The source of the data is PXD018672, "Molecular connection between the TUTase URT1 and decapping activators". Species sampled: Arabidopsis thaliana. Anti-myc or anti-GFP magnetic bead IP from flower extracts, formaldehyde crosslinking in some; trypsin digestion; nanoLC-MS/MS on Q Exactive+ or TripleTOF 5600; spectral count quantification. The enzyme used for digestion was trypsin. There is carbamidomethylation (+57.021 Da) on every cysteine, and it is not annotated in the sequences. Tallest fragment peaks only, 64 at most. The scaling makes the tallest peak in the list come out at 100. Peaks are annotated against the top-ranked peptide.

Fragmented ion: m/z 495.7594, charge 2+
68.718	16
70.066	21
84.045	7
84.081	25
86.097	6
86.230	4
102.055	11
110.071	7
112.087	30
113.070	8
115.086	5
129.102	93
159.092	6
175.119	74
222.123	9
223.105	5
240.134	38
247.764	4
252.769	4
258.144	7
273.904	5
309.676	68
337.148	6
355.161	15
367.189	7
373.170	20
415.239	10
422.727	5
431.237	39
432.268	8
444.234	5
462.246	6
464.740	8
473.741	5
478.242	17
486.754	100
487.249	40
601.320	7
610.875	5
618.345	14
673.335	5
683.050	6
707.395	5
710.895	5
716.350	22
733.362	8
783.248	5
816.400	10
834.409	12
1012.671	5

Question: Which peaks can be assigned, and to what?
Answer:
175.119 y1+
432.268 y3+
618.345 y4+
309.676 y4++
367.189 y5++
431.237 y6++
258.144 b2+
373.170 b3+
816.400 b6+
415.239 y3-NH3+
601.320 y4-NH3+
716.350 y5-NH3+
422.727 y6-NH3++
240.134 b2-H2O+
355.161 b3-H2O+
102.055 a1+
486.754 prec-H2O++
487.249 prec-NH3++
444.234 int. WTR
84.045 imm E-H2O
84.081 imm K-NH3
112.087 imm R-NH3
159.092 imm W

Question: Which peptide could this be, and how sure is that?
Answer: EKDWTRR
Match confidence: 99%

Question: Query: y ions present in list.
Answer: y1, y3, y4, y5 and y6.